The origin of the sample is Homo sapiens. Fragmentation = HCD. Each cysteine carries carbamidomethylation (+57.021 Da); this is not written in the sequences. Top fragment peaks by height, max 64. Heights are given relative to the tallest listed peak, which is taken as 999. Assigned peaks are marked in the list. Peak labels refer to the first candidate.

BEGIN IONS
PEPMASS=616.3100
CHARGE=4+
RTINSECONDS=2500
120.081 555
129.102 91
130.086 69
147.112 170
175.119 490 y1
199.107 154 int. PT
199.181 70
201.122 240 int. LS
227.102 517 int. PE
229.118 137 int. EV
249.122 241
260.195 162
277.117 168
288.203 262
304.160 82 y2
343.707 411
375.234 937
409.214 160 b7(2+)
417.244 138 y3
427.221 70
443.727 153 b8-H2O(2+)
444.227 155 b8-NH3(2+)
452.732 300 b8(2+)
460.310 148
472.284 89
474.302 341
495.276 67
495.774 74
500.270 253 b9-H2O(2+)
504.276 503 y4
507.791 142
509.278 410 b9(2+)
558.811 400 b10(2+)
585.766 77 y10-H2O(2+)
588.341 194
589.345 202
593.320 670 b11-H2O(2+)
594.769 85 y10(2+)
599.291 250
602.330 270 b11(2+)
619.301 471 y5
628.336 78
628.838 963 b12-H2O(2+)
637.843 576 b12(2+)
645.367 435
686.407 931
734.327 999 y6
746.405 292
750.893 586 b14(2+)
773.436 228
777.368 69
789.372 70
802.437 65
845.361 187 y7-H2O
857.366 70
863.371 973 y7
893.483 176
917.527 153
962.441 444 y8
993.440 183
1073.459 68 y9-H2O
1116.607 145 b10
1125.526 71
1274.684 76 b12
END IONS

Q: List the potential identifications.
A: PDRPTHLSLVSAPEVEDDSLER [99%]

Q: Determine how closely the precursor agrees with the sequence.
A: Calculation gives m/z 616.3094, hence an error of +1.0 ppm.

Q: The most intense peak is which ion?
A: m/z 734.327, ion y6, the last 6 residues (DDSLER), charge 1+.

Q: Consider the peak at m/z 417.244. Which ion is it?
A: The peak at m/z 417.244 is the ion y3, which here means the last 3 residues (LER), charge 1+.

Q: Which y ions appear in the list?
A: y1, y2, y3, y4, y5, y6, y7, y8 and y10.